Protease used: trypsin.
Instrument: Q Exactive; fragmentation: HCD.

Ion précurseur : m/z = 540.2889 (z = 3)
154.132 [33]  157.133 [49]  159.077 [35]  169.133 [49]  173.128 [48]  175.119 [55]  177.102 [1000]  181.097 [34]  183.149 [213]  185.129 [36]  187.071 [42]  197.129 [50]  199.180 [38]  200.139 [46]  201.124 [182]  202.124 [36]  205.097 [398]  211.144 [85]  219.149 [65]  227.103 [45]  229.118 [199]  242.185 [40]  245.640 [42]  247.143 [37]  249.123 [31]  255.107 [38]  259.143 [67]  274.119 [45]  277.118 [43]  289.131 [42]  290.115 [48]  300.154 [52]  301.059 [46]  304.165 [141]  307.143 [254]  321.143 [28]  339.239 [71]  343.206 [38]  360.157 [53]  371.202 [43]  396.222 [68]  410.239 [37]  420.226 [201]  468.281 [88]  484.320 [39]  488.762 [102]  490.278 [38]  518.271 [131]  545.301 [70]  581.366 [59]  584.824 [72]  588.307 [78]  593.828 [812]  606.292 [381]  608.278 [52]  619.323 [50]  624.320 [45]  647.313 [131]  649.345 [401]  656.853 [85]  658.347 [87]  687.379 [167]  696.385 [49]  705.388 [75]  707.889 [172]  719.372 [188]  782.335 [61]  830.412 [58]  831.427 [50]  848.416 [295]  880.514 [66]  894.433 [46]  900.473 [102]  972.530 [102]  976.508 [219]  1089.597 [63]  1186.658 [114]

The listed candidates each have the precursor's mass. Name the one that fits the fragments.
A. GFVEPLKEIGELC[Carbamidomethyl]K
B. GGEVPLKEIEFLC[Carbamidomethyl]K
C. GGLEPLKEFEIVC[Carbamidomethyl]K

Chosen: A (GFVEPLKEIGELC[Carbamidomethyl]K).

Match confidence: 0.99
Ion assignments: 159.077 int GE-CO; 177.102 a2; 183.149 int PL-CO; 187.071 int GE; 201.124 int VE-CO; 205.097 b2; 211.144 int PL; 219.149 int FV-CO; 227.103 int EP; 229.118 int VE; 242.185 int LK; 247.143 int FV; 274.119 int LC[Carbamidomethyl]; 289.131 y2-H2O; 290.115 y2-NH3; 300.154 int EIG; 304.165 b3; 307.143 y2; 339.239 int PLK; 420.226 y3; 468.281 int EPLK; 488.762 y8^2; 545.301 y9^2; 581.366 int PLKEI; 584.824 y10-H2O^2; 593.828 y10^2; 606.292 y5; 649.345 y11-H2O^2; 656.853 b12^2; 658.347 y11^2; 707.889 y12^2; 719.372 y6; 830.412 y7-H2O; 848.416 y7; 900.473 b8; 976.508 y8; 1089.597 y9; 1186.658 y10